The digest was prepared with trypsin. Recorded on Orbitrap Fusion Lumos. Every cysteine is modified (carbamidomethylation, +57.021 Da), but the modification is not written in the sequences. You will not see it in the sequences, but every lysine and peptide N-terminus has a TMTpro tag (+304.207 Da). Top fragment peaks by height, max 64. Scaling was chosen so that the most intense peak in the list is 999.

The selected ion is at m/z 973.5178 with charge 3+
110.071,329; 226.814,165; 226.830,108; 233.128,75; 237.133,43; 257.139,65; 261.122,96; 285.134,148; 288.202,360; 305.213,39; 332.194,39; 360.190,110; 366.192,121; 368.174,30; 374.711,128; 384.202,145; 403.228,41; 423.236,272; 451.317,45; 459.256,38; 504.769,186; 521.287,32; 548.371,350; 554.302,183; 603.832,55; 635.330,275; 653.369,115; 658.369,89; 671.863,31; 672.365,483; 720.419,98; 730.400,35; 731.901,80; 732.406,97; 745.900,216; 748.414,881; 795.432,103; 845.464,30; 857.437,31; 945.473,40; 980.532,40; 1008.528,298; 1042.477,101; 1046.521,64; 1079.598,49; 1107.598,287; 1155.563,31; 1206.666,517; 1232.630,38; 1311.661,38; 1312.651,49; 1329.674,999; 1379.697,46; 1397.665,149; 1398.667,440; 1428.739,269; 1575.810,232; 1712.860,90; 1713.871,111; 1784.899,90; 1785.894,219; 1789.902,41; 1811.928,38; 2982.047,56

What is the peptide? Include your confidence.
#1 SENLPYVVHFVPSVTYEHIDLR [0.99]

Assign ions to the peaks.
mz,ion
1329.674,y11
748.414,b4
1206.666,b8
672.365,b9(2+)
288.202,y2
110.071,imm. H
1008.528,b6
1107.598,b7
635.330,b3
1428.739,y12
1575.810,y13
745.900,b10(2+)
285.134,internal HF
384.202,internal VHF
653.369,y5
1713.871,y14+i
360.190,internal PYV
795.432,b11(2+)
720.419,a4
261.122,internal PY
1712.860,y14
233.128,internal PY-CO
257.139,internal HF-CO
1046.521,y8
1079.598,a7
1312.651,y11-NH3
237.133,internal VH
403.228,y3
945.473,y7
980.532,a6
305.213,cleaved tag
1311.661,y11-H2O
1811.928,y15
459.256,internal PYVV
1232.630,y10
730.400,b4-H2O
521.287,b2
845.464,b5